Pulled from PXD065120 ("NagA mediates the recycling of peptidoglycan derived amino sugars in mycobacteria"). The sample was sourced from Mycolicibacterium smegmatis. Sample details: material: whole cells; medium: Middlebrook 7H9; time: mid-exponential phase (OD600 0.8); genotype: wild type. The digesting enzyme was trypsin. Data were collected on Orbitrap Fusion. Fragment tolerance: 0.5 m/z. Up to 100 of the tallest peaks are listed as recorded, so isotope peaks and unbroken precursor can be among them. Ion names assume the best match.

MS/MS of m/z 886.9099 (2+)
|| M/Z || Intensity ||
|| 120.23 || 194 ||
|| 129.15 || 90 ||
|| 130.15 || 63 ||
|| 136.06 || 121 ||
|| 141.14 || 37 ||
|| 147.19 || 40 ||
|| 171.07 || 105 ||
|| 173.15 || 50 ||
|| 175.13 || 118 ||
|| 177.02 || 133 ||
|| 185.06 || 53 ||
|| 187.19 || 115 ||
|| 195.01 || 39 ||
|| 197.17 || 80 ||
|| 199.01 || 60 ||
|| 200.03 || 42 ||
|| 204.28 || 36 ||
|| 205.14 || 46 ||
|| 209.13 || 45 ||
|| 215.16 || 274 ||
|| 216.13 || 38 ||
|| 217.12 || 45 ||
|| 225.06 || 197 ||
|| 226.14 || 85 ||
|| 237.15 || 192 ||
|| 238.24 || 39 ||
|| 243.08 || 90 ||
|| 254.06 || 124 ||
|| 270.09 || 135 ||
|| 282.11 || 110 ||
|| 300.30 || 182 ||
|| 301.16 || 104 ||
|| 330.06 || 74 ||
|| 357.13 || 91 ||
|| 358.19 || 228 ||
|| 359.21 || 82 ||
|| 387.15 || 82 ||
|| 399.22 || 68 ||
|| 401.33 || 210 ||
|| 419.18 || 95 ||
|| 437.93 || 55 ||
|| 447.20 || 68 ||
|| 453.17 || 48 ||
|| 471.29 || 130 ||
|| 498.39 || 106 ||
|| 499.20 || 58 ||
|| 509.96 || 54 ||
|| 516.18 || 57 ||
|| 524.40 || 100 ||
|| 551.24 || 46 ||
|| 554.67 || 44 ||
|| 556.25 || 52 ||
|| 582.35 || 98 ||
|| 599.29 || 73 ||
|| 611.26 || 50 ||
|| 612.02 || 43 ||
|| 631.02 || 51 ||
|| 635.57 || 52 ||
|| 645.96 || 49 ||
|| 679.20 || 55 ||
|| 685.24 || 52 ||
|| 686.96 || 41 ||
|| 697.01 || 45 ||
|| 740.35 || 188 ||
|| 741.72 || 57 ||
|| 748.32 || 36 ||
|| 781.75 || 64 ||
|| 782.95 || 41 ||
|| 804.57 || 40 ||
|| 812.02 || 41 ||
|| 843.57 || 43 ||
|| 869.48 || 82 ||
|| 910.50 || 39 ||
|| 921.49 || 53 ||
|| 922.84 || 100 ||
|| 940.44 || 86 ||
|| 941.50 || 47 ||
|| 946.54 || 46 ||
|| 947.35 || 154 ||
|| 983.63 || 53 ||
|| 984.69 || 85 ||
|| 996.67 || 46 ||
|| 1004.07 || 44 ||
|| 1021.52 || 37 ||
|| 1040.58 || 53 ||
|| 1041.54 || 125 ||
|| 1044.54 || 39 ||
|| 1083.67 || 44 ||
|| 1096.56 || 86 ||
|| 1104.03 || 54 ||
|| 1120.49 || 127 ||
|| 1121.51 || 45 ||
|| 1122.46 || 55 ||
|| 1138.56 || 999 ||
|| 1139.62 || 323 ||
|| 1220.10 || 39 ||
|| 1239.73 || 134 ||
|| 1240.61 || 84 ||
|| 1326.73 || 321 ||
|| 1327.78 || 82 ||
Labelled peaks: 175.13 y1, 524.40 y3, 740.35 y5, 869.48 y6, 940.44 y7, 1041.54 y8, 1138.56 y9, 1239.73 y10, 1326.73 y11, 243.08 b2, 300.30 b3, 447.20 b4, 1120.49 b11, 225.06 b2-H2O, 282.11 b3-H2O, 516.18 b5-H2O, 215.16 a2, 419.18 a4, 120.23 Imm-F, 136.06 Imm-Y, 941.50 y7 M+1, 1139.62 y9 M+1, 1240.61 y10 M+1, 1327.78 y11 M+1
Plausible peptides:
- ELGFSTPTAESEYWR (99%)
PTMs: none
Elemental formula: C80H113N19O27
Theoretical neutral mass: 1771.8053 Da
Precursor error: -0.0 ppm
Backbone bonds with an ion: 12 of 14
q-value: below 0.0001
Source protein: Acetyl-CoA acetyltransferase (MSMEG_6008, A0R4Z5)
Observed mass: 1771.805 Da